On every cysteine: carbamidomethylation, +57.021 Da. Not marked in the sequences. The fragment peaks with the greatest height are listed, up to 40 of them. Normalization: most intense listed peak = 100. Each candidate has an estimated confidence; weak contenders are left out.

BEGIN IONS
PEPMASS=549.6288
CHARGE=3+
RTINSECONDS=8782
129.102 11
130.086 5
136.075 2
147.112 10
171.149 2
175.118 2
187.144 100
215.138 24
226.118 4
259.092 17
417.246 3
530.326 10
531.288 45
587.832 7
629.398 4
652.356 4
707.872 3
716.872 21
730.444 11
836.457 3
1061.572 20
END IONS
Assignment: TLEELPQAARDYIK
Posterior probability: 0.90
Calculated mass: 1645.8675 Da
Mass error: -1.8 ppm
Share of listed intensity explained: 90%
Bonds covered: 6 of 13
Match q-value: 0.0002
From protein: Adenylosuccinate synthetase (purA, Q88DD8)
Residues: 387-400
Observed mass: 1645.865 Da
Assignments: 147.11 (y1), 836.46 (y7), 1061.57 (y9), 531.29 (y9²⁺), 587.83 (y10²⁺), 652.36 (y11²⁺), 716.87 (y12²⁺), 215.14 (b2), 129.10 (y1-H2O), 130.09 (y1-NH3), 707.87 (y12-H2O²⁺), 187.14 (a2), 226.12 (int PQ), 259.09 (int EE), 136.08 (imm. Y)

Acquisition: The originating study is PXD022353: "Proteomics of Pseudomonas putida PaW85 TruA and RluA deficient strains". Taxon: Pseudomonas putida KT2440. Conditions of this sample: strain: PaW85 (KT2440 isogenic); material: whole cells; genotype: wild type; medium: M9 glucose + casamino acids; time: mid-log phase. Proteins were proteolysed with trypsin. What were the spectra measured on? LTQ Orbitrap XL.